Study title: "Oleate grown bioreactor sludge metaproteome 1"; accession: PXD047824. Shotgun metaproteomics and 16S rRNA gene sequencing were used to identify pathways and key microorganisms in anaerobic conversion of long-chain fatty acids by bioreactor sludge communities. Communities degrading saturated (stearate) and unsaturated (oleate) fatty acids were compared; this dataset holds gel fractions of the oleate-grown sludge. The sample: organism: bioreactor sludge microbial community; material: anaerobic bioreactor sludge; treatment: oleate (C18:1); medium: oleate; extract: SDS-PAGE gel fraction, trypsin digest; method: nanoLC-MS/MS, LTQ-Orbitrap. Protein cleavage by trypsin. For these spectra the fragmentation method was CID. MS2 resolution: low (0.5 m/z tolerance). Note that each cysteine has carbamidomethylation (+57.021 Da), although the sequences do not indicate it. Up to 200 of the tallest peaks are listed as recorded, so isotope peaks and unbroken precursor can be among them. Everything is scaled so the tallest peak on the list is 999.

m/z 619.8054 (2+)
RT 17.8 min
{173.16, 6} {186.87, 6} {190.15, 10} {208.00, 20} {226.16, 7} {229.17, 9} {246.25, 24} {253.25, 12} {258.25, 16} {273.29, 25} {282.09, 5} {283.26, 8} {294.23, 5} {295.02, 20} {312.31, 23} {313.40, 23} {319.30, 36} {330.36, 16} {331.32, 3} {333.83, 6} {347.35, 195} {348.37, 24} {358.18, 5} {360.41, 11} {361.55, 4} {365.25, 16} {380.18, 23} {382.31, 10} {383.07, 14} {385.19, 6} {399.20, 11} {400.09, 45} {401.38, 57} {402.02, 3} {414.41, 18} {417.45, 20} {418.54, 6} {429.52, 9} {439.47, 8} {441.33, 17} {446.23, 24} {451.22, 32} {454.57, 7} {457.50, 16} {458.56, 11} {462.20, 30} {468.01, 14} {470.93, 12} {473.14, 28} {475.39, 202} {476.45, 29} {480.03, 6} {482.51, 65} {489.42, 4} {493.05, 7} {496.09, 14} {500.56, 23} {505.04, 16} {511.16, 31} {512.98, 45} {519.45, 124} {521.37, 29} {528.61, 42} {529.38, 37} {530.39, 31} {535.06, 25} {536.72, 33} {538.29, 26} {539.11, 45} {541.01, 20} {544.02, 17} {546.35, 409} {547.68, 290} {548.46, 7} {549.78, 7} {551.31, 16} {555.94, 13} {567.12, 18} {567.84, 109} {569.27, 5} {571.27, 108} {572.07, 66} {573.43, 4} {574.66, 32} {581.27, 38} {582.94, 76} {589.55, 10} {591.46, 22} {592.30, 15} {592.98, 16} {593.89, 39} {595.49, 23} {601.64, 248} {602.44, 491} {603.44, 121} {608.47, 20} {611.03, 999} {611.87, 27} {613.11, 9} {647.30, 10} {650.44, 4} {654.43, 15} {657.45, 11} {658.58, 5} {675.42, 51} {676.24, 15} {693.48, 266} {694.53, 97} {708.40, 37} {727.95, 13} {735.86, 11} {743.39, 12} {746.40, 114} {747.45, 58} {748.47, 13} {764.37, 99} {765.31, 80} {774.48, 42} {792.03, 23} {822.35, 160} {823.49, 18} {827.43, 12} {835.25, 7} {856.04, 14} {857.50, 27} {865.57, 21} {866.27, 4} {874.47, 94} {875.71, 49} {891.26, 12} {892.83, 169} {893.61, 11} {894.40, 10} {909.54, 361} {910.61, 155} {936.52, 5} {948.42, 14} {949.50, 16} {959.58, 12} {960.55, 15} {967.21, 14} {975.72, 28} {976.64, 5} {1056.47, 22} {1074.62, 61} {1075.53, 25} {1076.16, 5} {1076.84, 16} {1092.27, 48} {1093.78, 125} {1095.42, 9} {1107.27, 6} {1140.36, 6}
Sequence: GSGQSEFAQTVK
Conf.: confident
Mods: none
Elemental formula: C52H83N15O20
Calculated mass: 1237.5939 Da
Bonds covered: 8 of 11
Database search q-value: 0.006
Stretches of unproven order: S2-G3, F7-A8, V11-K12
Matched peaks:
mz,ion
246.25,y2
347.35,y3
475.39,y4
693.48,y6
822.35,y7
909.54,y8
519.45,y9²⁺
591.46,y11²⁺
764.37,b8
312.31,b4-H2O
746.40,b8-H2O
874.47,b9-H2O
1074.62,b11-H2O
546.35,b6 or y5
611.03,precursor-H2O²⁺
476.45,y4 13C
694.53,y6 13C
823.49,y7 13C
910.61,y8 13C